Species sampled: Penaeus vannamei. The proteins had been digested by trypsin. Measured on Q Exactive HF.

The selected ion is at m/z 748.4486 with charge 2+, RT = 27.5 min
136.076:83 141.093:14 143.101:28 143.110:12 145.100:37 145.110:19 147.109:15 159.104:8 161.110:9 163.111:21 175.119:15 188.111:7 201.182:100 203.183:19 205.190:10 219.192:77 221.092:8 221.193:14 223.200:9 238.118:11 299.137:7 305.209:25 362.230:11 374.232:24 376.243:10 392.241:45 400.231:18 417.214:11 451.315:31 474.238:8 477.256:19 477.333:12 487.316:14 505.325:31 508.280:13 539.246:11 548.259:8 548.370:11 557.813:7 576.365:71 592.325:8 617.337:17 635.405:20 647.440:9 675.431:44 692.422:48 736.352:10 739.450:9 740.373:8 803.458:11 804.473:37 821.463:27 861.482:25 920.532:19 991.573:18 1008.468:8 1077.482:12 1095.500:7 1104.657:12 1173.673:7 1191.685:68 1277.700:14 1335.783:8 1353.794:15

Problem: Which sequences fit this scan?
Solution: [+304.2054]-SLAVEGPSK[+304.2054], probability 0.99

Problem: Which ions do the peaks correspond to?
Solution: 451.315 -> y(1); 635.405 -> y(3); 692.422 -> y(4); 821.463 -> y(5); 920.532 -> y(6); 991.573 -> y(7); 1104.657 -> y(8); 392.241 -> b(1); 505.325 -> b(2); 576.365 -> b(3); 675.431 -> b(4); 804.473 -> b(5); 803.458 -> y(5)-H2O; 487.316 -> b(2)-H2O; 477.333 -> a(2); 548.370 -> a(3); 647.440 -> a(4); 739.450 -> precursor-H2O++; 305.209 -> tag ion

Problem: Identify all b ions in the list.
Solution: b1, b2, b3, b4 and b5.

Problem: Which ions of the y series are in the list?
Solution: y1, y3, y4, y5, y6, y7 and y8.

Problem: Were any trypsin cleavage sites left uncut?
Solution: No missed sites.